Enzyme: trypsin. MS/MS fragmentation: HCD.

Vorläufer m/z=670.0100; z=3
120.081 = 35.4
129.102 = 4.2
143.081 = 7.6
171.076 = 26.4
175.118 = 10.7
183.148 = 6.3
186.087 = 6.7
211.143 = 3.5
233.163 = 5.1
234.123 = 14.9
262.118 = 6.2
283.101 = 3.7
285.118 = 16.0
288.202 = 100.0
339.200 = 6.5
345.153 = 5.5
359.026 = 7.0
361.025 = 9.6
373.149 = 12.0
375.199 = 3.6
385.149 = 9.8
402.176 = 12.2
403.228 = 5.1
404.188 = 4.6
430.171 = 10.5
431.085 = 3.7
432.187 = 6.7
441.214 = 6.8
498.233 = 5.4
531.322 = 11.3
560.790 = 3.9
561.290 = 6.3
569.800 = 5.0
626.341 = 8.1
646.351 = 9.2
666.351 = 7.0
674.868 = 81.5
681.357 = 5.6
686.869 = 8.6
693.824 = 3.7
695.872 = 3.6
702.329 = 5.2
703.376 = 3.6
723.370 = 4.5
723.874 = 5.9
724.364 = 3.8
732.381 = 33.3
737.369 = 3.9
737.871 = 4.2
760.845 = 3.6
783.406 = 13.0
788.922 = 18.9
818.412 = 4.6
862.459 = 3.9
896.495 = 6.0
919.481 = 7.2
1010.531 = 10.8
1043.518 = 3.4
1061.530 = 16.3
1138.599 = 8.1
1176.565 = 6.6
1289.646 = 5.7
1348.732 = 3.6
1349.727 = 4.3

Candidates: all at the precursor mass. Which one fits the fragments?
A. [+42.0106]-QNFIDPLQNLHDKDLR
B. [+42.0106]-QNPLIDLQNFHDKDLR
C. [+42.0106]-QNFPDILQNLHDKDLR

It is A, [+42.0106]-QNFIDPLQNLHDKDLR.

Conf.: 99%
Explained peaks:
mz,ion
120.081,Imm-F
143.081,a(1)
171.076,b(1)
175.118,y(1)
183.148,internal PL-CO
211.143,internal PL
234.123,internal NF-CO
262.118,internal NF
285.118,b(2)
288.202,y(2)
339.200,internal PLQ
375.199,internal NFI
403.228,y(3)
404.188,a(3)
432.187,b(3)
531.322,y(4)
560.790,y(9)-H2O++
561.290,y(9)-NH3++
569.800,y(9)++
626.341,y(10)++
646.351,y(5)
666.351,y(11)-NH3++
674.868,y(11)++
723.370,y(12)-H2O++
723.874,y(12)-NH3++
732.381,y(12)++
783.406,y(6)
788.922,y(13)++
862.459,y(14)++
896.495,y(7)
919.481,y(15)++
1010.531,y(8)
1138.599,y(9)
1348.732,y(11)
1349.727,y(11) isotope